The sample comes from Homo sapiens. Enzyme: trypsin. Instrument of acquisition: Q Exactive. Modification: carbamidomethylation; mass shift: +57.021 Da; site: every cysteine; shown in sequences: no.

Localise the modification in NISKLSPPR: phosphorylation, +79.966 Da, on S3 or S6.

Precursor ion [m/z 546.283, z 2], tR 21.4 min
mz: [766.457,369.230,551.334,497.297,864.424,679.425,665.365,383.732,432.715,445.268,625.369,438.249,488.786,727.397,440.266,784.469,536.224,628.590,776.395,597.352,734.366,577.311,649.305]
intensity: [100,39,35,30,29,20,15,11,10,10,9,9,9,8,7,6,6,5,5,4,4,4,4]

The site of modification is S6; the peptide is NISKLS[Phospho]PPR. With the modification on S6 there is a fit to y(4) at 536.224 and y(5) at 649.305; with it on S3 there is not.

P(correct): 0.99
Annotation:
mz,ion
766.457,y(7)-H3PO4
369.230,y(3)
551.334,y(5)-H3PO4
497.297,prec-H3PO4++
864.424,y(7)
679.425,y(6)-H3PO4
383.732,y(7)-H3PO4++
432.715,y(7)++
625.369,b(6)-H3PO4
438.249,y(4)-H3PO4
440.266,y(8)-H3PO4++
536.224,y(4)
649.305,y(5)